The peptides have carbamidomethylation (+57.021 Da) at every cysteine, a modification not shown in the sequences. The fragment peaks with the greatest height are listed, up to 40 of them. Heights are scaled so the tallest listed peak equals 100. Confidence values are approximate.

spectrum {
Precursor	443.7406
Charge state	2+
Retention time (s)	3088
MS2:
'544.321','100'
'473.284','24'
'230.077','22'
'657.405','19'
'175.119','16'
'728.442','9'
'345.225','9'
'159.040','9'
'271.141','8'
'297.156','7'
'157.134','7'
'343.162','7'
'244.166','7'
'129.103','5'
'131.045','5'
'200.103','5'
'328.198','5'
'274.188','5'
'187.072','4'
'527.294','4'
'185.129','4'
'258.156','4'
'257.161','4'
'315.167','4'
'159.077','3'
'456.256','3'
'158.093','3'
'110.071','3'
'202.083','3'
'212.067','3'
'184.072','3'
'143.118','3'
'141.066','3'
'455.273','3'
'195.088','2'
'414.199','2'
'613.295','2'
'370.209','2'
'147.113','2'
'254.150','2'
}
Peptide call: [Carbamyl]-DAIAQAVR
Estimated confidence: 99%
Mods: carbamylation on the N-terminus
Molecular formula: C36H63N13O13
Monoisotopic mass: 885.4668 Da
Measured neutral mass: 885.467 Da
Fragment annotation: a1 at 131.045 | AI-CO internal at 157.134 | y1-NH3 at 158.093 | b1 at 159.040 | y1 at 175.119 | AI internal at 185.129 | AQ internal at 200.103 | a2 at 202.083 | b2-H2O at 212.067 | b2 at 230.077 | y2-NH3 at 257.161 | AQA internal at 271.141 | y2 at 274.188 | a3 at 315.167 | y3-NH3 at 328.198 | b3 at 343.162 | y3 at 345.225 | AQAV internal at 370.209 | b4 at 414.199 | y4-H2O at 455.273 | y4-NH3 at 456.256 | y4 at 473.284 | y5-NH3 at 527.294 | y5 at 544.321 | b6 at 613.295 | y6 at 657.405 | y7 at 728.442

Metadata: The sample is from Homo sapiens. The sample: clinical group: histologically normal; time: fetal; material: placenta; extract: basic reversed-phase peptide fractionation; method: basic reversed-phase fractionation, LTQ Orbitrap Elite; fraction: 12. The protease used was trypsin. The technique used to fragment the peptides was HCD.